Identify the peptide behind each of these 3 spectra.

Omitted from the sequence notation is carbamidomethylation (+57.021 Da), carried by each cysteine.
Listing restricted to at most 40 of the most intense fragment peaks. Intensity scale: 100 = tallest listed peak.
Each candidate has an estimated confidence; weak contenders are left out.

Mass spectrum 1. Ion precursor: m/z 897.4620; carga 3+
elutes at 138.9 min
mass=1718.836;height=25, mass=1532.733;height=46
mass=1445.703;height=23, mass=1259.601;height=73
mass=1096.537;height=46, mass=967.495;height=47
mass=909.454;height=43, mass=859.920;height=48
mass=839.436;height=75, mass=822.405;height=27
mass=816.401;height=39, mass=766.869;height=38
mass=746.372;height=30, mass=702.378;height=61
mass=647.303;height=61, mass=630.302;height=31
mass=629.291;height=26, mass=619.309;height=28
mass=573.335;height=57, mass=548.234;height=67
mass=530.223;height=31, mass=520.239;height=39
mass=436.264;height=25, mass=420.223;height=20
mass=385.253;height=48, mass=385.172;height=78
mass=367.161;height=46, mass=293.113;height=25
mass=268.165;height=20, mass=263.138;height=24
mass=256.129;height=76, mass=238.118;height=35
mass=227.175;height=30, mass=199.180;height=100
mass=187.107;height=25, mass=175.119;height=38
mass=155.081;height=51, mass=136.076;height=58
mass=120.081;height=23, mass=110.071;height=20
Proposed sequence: LLPGTEYVVSVSSVYEQHESTPLR
Confidence: 0.99
PTMs: none
Share of listed intensity explained: 88%
Fragment assignments:
175.119	y1+ +R
385.253	y3+ +PL
573.335	y5+ +ST
702.378	y6+ +E
839.436	y7+ +H
420.223	y7++
967.495	y8+ +Q
1096.537	y9+ +E
1259.601	y10+ +Y
630.302	y10++
1445.703	y12+ +SV
1532.733	y13+ +S
766.869	y13++
816.401	y14++ +V
1718.836	y15+ +S
859.920	y15++
909.454	y16++ +V
227.175	b2+ +LL
822.405	y7-NH3+
199.180	a2+
155.081	internal PG
187.107	internal VS
238.118	internal PGT-H2O
256.129	internal PGT
263.138	internal YV
268.165	internal LPG
293.113	internal EY
385.172	internal PGTE
520.239	internal VYEQ
548.234	internal PGTEY
647.303	internal PGTEYV
110.071	imm(H)
136.076	imm(Y)

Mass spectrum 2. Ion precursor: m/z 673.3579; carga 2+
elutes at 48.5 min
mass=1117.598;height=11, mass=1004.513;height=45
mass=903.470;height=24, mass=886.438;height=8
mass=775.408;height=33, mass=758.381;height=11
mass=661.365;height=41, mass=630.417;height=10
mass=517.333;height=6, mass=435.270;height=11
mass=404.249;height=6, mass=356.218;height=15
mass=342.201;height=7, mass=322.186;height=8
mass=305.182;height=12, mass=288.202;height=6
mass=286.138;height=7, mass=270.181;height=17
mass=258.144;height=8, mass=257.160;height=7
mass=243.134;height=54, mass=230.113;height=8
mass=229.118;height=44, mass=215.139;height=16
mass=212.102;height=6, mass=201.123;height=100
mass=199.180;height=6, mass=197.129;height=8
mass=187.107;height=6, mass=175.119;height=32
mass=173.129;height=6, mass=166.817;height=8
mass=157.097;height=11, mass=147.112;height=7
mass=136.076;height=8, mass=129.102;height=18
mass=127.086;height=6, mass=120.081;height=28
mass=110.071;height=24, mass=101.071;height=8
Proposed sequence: DLLTQNPELFR
Confidence: 0.99
PTMs: none
Share of listed intensity explained: 72%
Fragment assignments:
175.119	y1+ +R
322.186	y2+ +F
435.270	y3+ +L
661.365	y5+ +PE
775.408	y6+ +N
903.470	y7+ +Q
1004.513	y8+ +T
1117.598	y9+ +L
229.118	b2+ +DL
342.201	b3+ +L
758.381	y6-NH3+
886.438	y7-NH3+
201.123	a2+
197.129	internal LT-H2O
212.102	internal NP
215.139	internal LT
230.113	internal TQ
243.134	internal EL
101.071	imm(Q)
120.081	imm(F)

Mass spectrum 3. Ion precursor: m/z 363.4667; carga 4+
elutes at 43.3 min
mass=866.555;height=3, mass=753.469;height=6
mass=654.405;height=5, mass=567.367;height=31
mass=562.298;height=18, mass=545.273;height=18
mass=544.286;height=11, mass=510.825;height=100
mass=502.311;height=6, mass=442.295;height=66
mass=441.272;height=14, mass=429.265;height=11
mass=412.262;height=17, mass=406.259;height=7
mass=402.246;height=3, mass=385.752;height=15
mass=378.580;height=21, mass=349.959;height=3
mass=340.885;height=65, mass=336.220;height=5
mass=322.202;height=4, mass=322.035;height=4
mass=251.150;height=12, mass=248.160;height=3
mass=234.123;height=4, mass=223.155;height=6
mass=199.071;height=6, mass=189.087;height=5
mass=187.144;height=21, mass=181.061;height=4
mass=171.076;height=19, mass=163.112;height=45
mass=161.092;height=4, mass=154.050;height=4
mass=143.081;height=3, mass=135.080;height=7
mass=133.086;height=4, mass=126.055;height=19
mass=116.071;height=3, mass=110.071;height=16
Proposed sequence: ESTLHLVLRLRGG
Confidence: 0.99
PTMs: none
Share of listed intensity explained: 65%
Fragment assignments:
402.246	y4+
336.220	y6++ +LR
385.752	y7++ +V
442.295	y8++ +L
510.825	y9++ +H
340.885	y9+++
567.367	y10++ +L
378.580	y10+++
412.262	y11+++ +T
441.272	y12+++ +S
654.405	y6-NH3+
753.469	y7-NH3+
866.555	y8-NH3+
502.311	y9-NH3++
199.071	b2-H2O+
189.087	a2+
223.155	internal LH-CO
251.150	internal LH
110.071	imm(H)

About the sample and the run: This one is from Homo sapiens. Ion dissociation was performed by HCD.